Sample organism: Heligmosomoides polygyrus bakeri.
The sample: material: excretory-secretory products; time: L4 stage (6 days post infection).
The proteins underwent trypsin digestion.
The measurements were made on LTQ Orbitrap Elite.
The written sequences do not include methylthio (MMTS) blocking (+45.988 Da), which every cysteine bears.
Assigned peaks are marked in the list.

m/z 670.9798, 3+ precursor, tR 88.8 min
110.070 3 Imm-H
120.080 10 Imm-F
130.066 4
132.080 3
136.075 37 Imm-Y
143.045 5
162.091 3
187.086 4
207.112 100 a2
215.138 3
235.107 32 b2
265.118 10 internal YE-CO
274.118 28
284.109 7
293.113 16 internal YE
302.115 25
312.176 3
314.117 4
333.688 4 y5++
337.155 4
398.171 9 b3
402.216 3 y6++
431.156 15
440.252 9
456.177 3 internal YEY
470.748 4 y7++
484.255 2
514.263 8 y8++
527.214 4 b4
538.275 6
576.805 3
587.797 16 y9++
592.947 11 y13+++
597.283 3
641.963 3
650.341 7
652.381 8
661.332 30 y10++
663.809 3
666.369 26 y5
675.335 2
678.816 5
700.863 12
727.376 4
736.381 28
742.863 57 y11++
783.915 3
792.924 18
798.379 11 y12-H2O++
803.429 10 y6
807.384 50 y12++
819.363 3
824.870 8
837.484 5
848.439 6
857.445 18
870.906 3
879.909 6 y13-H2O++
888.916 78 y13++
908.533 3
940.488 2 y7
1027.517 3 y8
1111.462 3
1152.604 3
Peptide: SFYEYFFSHHPEHRK, probability 99%
Modifications: none | Formula: C96H123N25O24 | Calculated mass: 2009.9173 Da | Mass error: +0.1 ppm | Cleavages seen: 9 of 14 | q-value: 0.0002 | Species: Heligmosomoides polygyrus | Precursor neutral mass: 2009.918 Da | Order not shown by the fragments: S1-F2, P11-K15